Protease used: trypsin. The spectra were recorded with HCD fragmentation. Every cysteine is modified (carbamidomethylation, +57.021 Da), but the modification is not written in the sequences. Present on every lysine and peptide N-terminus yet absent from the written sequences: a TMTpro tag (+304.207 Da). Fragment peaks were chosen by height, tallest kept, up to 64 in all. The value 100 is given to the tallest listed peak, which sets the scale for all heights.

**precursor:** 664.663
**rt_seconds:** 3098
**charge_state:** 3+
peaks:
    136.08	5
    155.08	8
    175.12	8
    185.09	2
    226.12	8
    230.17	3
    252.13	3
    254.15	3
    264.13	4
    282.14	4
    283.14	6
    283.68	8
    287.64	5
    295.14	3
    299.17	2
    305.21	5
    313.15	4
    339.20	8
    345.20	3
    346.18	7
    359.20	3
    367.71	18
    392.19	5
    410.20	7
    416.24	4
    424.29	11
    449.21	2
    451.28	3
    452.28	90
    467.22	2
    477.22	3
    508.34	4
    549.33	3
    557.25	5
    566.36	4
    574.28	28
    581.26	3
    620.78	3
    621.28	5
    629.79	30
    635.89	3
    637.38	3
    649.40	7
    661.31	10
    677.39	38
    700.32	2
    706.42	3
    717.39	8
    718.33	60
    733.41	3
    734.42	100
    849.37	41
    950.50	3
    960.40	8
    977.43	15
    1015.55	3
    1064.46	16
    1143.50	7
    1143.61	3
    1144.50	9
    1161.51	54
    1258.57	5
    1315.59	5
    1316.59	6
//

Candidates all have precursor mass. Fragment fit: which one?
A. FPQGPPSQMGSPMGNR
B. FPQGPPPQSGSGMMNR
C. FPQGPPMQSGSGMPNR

Answer: A
Matched fragment ions of the b and y series: 21 for A, 11 for B and 15 for C.

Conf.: 0.99
Peak annotations: 155.08 = internal GP, 175.12 = y1, 185.09 = internal PS, 226.12 = internal PQ, 252.13 = internal GPP, 264.13 = internal PPS-H2O, 282.14 = internal PPS, 283.14 = internal PQG, 287.64 = y5++, 295.14 = internal PSQ-H2O, 305.21 = tag ion, 313.15 = internal PSQ, 346.18 = y3, 410.20 = internal PPSQ, 424.29 = a1, 452.28 = b1, 477.22 = y4, 549.33 = b2, 557.25 = y5-NH3, 574.28 = y5, 581.26 = y11++, 620.78 = y12-H2O++, 621.28 = y12-NH3++, 629.79 = y12++, 649.40 = a3, 661.31 = y6, 677.39 = b3, 700.32 = y7-H2O, 706.42 = a4, 717.39 = b4-NH3, 718.33 = y7, 734.42 = b4, 849.37 = y8, 960.40 = y9-NH3, 977.43 = y9, 1015.55 = b7, 1064.46 = y10, 1143.50 = y11-H2O, 1143.61 = b8, 1161.51 = y11, 1258.57 = y12, 1315.59 = y13, 1316.59 = y13 13C